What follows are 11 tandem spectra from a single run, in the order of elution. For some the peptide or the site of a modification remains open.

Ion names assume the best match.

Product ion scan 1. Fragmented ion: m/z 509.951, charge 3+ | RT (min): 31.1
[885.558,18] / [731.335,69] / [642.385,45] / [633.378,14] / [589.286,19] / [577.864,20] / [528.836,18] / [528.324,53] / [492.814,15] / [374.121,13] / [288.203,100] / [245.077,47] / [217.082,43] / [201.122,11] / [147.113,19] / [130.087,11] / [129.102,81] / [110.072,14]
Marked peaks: 147.113 -> y1 +K, 528.324 -> y6, 885.558 -> y9 +TKK, 492.814 -> y10^2 +V, 577.864 -> y12^2 +VA, 642.385 -> y13^2 +E, 245.077 -> b2 +DE, 374.121 -> b3 +E, 129.102 -> y1-18, 130.087 -> y1-17, 201.122 -> y2-17, 633.378 -> y13-18^2, 217.082 -> a2
Interpretation: DEEVAVTKKPAAAAK, 0.90
Elemental formula: C66H114N18O23
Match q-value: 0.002
Measured neutral mass: 1526.831 Da

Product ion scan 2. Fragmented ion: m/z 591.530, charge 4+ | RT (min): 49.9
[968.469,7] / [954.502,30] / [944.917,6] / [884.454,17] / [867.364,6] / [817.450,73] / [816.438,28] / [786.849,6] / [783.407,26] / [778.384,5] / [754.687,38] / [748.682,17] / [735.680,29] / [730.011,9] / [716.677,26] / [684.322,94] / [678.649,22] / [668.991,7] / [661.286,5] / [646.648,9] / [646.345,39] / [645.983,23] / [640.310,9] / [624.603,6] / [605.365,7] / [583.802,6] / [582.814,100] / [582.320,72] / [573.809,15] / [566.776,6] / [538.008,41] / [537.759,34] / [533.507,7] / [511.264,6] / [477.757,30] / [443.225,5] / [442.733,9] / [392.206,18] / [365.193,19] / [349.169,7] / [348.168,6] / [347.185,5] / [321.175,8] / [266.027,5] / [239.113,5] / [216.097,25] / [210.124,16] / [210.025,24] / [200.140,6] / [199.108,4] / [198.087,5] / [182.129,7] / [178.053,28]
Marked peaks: 646.345 -> y7, 783.407 -> y8 +H, 392.206 -> y8^2, 884.454 -> y9 +T, 442.733 -> y9^2, 511.264 -> y10^2 +H, 640.310 -> y12^2 +EE, 968.469 -> y18^2, 645.983 -> y18^3, 684.322 -> y19^3 +N(+0.98), 716.677 -> y20^3 +P, 537.759 -> y20^4, 735.680 -> y21^3 +G, 754.687 -> y22^3 +G, 216.097 -> b3 +TGG, 566.776 -> y11-18^2, 198.087 -> b3-18, 538.008 -> y20^4 iso1
Interpretation: TGGPN(+0.98)GSIRNEEEHTHGANSGLK, 0.85
Elemental formula: C95H151N33O38
Measured neutral mass: 2362.091 Da

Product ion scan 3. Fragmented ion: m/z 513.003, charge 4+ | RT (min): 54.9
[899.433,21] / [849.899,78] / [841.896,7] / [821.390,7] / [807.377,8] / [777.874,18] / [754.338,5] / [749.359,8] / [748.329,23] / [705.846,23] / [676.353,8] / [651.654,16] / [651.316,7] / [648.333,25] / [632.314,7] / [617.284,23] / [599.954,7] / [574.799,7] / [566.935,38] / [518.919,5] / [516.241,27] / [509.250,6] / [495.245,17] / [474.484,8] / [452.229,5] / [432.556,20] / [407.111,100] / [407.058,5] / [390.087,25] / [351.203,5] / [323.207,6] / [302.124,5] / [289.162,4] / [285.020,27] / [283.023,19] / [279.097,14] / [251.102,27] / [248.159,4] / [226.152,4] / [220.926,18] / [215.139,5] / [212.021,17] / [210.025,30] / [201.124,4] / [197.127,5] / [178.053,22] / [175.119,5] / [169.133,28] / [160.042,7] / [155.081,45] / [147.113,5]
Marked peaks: 175.119 -> y1 +R, 289.162 -> y3 +GG, 452.229 -> y4 +Y, 509.250 -> y5 +G, 807.377 -> y8 +PNS, 574.799 -> y11^2 +GRK, 648.333 -> y12^2 +F, 432.556 -> y12^3, 705.846 -> y13^2 +D, 749.359 -> y14^2 +S, 777.874 -> y15^2 +G, 518.919 -> y15^3, 821.390 -> y16^2 +S, 849.899 -> y17^2 +G, 566.935 -> y17^3, 899.433 -> y18^2 +V, 599.954 -> y18^3, 632.314 -> y19^3 +P, 474.484 -> y19^4, 651.316 -> y20^3 +G, 155.081 -> b2 +PG, 351.203 -> b4 +PV, 754.338 -> b9, 323.207 -> a4, 169.133 -> internal-PV-28, 197.127 -> internal-PV
Interpretation: PGPVGSGSDFGRKPNSGYGGR, 0.99
Elemental formula: C87H133N29O29
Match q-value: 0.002
Measured neutral mass: 2047.983 Da

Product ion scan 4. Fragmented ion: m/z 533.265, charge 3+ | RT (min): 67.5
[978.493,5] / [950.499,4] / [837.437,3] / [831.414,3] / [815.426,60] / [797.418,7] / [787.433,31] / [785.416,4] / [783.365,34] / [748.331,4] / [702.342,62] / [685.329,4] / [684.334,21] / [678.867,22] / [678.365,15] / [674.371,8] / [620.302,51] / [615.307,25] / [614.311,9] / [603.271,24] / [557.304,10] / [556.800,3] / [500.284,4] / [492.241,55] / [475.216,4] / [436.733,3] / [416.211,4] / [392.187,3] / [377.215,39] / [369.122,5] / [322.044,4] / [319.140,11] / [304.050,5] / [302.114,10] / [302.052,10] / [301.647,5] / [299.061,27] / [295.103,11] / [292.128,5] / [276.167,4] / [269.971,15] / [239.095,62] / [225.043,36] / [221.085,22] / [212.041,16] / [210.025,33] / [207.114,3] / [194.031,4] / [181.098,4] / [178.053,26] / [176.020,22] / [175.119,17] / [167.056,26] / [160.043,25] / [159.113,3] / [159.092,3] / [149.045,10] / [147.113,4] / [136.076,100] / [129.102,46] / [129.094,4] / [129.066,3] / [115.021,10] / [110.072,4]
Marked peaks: 175.119 -> y1 +R, 276.167 -> y2 +T, 377.215 -> y3 +T, 492.241 -> y4 +N(+0.98), 620.302 -> y5 +Q, 783.365 -> y6 +Y, 392.187 -> y6^2, 500.284 -> b4, 615.307 -> b5 +D, 702.342 -> b6 +S, 815.426 -> b7 +I, 978.493 -> b8 +Y, 475.216 -> y4-17, 603.271 -> y5-17, 301.647 -> y5-18^2, 684.334 -> b6-18, 797.418 -> b7-18, 787.433 -> a7, 950.499 -> a8, 292.128 -> internal-YQ, 136.076 -> imm. Y
Interpretation: TRLEDSIYQN(+0.98)TTR, 0.99
Elemental formula: C66H108N20O26
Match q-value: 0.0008
Measured neutral mass: 1596.773 Da

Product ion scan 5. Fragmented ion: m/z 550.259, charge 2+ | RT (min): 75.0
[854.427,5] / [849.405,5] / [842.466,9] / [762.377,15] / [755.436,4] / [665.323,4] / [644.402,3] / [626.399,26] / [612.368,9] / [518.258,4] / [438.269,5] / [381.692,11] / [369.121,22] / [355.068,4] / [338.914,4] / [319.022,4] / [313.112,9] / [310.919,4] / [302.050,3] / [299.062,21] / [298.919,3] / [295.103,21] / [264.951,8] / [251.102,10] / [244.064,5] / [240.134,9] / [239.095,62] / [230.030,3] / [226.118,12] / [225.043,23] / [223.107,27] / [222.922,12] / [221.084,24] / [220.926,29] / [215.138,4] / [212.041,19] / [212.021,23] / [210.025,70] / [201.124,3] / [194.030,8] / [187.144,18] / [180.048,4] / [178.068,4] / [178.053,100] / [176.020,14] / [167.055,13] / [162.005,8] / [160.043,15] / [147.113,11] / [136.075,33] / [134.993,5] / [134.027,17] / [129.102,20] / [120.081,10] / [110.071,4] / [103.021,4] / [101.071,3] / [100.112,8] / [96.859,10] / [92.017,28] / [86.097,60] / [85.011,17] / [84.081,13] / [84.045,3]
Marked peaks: 518.258 -> y4, 665.323 -> y5 +F, 762.377 -> y6 +P, 381.692 -> y6^2, 849.405 -> y7 +S, 251.102 -> b2 +SY, 223.107 -> a2, 84.045 -> imm. E-18, 120.081 -> imm. F, 136.075 -> imm. Y
Interpretation: SYSPFVDRE, 0.60
Measured neutral mass: 1098.503 Da

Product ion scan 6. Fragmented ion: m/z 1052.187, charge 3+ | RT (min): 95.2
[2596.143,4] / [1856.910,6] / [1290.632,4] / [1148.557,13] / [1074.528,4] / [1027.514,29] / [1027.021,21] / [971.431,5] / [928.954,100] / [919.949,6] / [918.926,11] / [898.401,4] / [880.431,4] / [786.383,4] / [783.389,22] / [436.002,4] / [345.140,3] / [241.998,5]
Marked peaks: 783.389 -> y8, 1148.557 -> y11 +HLN(+0.98), 880.431 -> y18^2, 1856.910 -> y19 +P, 928.954 -> y19^2, 1027.021 -> y21^2 +PV, 919.949 -> y19-18^2, 1290.632 -> y26-18^2, 971.431 -> b9-18, 345.140 -> internal-SQE, 1027.514 -> y21^2 iso1
Interpretation: VISQEESESLPVPPVSGGVDHLN(+0.98)GHNSAAAR, 0.60
Measured neutral mass: 3153.539 Da

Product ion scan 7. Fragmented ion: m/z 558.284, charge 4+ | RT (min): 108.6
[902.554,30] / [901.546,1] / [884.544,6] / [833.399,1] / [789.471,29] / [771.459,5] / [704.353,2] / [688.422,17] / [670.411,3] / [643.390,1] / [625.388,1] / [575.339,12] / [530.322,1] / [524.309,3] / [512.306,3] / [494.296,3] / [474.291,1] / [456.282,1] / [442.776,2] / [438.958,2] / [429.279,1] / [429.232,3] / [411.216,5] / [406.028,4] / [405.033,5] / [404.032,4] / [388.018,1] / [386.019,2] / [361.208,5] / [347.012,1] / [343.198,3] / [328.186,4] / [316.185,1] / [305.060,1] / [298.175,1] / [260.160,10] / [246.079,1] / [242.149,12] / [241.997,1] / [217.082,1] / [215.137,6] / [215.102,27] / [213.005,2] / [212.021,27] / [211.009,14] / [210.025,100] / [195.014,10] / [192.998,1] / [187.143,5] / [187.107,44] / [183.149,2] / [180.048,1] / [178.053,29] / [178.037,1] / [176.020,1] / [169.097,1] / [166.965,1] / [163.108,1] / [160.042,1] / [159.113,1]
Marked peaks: 530.322 -> y4, 901.546 -> y7 +KSR, 884.544 -> y7-17, 442.776 -> y7-17^2, 902.554 -> y7 iso1
Interpretation: TSALEYEDFNSAKSRLLER at M+1, 0.35
Measured neutral mass: 2229.107 Da (M+1 peak)

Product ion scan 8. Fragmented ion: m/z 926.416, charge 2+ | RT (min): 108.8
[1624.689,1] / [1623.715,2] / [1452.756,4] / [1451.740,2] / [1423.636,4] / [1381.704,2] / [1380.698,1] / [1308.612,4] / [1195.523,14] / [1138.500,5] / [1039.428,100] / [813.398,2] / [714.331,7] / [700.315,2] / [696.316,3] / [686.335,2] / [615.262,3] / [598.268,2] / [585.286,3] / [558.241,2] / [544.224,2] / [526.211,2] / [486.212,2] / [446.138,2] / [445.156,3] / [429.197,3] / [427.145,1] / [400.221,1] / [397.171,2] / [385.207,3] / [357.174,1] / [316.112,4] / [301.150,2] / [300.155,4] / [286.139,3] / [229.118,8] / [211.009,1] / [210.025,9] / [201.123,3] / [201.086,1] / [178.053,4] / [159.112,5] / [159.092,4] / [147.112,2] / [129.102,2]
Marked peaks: 1308.612 -> y11, 1423.636 -> y12 +D, 1623.715 -> y14 +AE, 229.118 -> b2 +EV, 300.155 -> b3 +A, 429.197 -> b4 +E, 544.224 -> b5 +D, 526.211 -> b5-18, 696.316 -> b13-18^2, 201.123 -> a2
Interpretation: EVAEDHSSNVQGRH(+15.99)DR, 0.20; or EVAEDH(+15.99)SSNVQGRHDR, 0.15
Measured neutral mass: 1850.817 Da

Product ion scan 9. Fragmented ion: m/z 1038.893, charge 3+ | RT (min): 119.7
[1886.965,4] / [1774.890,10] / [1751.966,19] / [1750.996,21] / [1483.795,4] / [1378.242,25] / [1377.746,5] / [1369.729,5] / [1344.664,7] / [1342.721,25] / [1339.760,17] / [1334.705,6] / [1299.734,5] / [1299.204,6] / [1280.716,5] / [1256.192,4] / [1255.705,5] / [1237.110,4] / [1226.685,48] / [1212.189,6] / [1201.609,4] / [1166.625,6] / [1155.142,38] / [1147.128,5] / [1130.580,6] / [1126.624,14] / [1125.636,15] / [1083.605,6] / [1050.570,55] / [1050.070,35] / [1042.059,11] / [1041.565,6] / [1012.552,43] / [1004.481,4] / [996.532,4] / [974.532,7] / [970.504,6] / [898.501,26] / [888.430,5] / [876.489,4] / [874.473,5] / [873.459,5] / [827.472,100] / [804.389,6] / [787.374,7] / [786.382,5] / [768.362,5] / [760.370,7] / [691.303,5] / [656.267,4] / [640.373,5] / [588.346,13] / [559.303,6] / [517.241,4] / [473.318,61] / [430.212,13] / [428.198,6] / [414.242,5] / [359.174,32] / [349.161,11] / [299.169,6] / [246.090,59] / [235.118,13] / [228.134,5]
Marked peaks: 473.318 -> y4, 588.346 -> y5 +N(+0.98), 827.472 -> y8 +PAA, 414.242 -> y8^2, 898.501 -> y9 +A, 1012.552 -> y10 +N, 1125.636 -> y11 +L, 1226.685 -> y12 +T, 1339.760 -> y13 +I, 1750.996 -> y17, 1050.070 -> y20^2 +PHN, 1155.142 -> y22^2 +PI, 1377.746 -> y27^2, 246.090 -> b2 +MN, 359.174 -> b3 +I, 430.212 -> b4 +A, 517.241 -> b5 +S, 691.303 -> b7 +SS, 804.389 -> b8 +L, 1886.965 -> b18, 1041.565 -> y20-17^2, 786.382 -> b8-18, 787.374 -> b8-17, 1344.664 -> b13-18, 1042.059 -> b20-18^2, 228.134 -> internal-NI, 235.118 -> internal-PH, 299.169 -> internal-NIA, 349.161 -> internal-PHN, 1050.570 -> y20^2 iso1, 1378.242 -> y27^2 iso1
Interpretation: MNIASSSLPIPHNPTNVITLNAPAAN(+0.98)GIKR at M+2, 0.80
Measured neutral mass: 3113.657 Da (M+2 peak)

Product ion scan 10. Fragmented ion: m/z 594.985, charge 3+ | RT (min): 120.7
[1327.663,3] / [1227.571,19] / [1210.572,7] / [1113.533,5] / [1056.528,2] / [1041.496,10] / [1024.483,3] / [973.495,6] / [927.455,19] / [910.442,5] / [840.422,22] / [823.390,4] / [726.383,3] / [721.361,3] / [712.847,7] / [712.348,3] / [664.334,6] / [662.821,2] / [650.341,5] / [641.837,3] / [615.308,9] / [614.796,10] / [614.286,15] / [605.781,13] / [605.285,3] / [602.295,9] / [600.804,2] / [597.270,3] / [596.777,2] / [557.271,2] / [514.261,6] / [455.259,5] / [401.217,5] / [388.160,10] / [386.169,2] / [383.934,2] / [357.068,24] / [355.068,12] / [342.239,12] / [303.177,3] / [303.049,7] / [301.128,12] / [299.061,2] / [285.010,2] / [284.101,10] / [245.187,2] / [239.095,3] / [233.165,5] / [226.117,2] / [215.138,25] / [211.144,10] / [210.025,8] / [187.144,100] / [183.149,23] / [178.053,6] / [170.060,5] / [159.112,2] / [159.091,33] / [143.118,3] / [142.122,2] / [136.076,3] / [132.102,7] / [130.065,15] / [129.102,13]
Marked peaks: 132.102 -> y1 +I, 245.187 -> y2 +L, 342.239 -> y3 +P, 215.138 -> b2 +TI, 401.217 -> b3 +W, 602.295 -> b5 +NS, 614.796 -> b11^2, 1327.663 -> b12 +V, 664.334 -> b12^2, 721.361 -> b13^2 +N, 910.442 -> b8-18, 1210.572 -> b11-18, 712.348 -> b13-18^2, 712.847 -> b13-17^2, 187.144 -> a2, 183.149 -> internal-PL-28, 211.144 -> internal-PL, 226.117 -> internal-PQ, 301.128 -> internal-WN, 386.169 -> internal-N(+0.98)GVN, 388.160 -> internal-WNS, 455.259 -> internal-PQTK, 159.091 -> imm. W
Interpretation: TIWNSPQTKN(+0.98)GVNPLI, 0.95
Elemental formula: C80H127N21O25
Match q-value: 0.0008
Measured neutral mass: 1781.933 Da

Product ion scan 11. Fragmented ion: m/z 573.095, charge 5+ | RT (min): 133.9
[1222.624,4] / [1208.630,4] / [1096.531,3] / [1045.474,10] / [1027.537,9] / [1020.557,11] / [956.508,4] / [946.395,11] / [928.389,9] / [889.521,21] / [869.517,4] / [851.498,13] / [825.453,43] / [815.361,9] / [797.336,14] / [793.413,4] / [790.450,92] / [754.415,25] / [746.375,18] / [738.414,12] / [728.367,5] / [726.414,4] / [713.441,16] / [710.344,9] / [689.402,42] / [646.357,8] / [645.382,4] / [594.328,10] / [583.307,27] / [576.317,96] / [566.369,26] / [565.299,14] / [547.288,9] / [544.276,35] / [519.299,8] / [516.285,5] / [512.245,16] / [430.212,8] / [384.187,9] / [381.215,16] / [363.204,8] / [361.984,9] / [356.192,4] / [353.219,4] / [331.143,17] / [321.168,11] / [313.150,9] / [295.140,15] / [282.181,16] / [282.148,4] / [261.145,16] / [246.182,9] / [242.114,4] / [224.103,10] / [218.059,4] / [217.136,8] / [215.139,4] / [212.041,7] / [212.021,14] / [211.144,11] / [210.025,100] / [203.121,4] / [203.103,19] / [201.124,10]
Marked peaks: 246.182 -> y2 +VK, 519.299 -> y4 +C(+57.02)L, 576.317 -> y5 +G, 689.402 -> y6 +L, 790.450 -> y7 +T, 889.521 -> y8 +V, 1020.557 -> y9 +M, 1222.624 -> y11 +N(+0.98)S, 203.103 -> b2 +TT, 583.307 -> b6, 746.375 -> b7 +Y, 956.508 -> b9 +PL, 1027.537 -> b10 +A, 282.148 -> b3-18, 565.299 -> b6-18, 728.367 -> b7-18, 224.103 -> internal-PGS-18, 242.114 -> internal-PGS, 282.181 -> internal-PLA, 313.150 -> internal-APGS, 331.143 -> internal-LGC(+57.02), 381.215 -> internal-PPSV, 384.187 -> internal-PGSAA, 430.212 -> internal-GC(+57.02)LV, 512.245 -> internal-PGSAAQ, 544.276 -> internal-PPSVY
Interpretation: TTPPSVYPLAPGSAAQTN(+0.98)SMVTLGC(+57.02)LVK, 0.80
Measured neutral mass: 2860.439 Da

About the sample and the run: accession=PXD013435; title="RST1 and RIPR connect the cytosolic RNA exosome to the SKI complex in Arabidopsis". The material is from Arabidopsis thaliana. Flower buds lysed in Tris/NaCl/Triton buffer; anti-GFP (or anti-HA control) magnetic microbead IP on MACS columns; on-bead elution, trypsin digestion; nanoLC-MS/MS on EASY-nLC 1000 with Q Exactive Plus. Conditions of this sample: strain: Col-0; material: flower buds. The digestion used trypsin.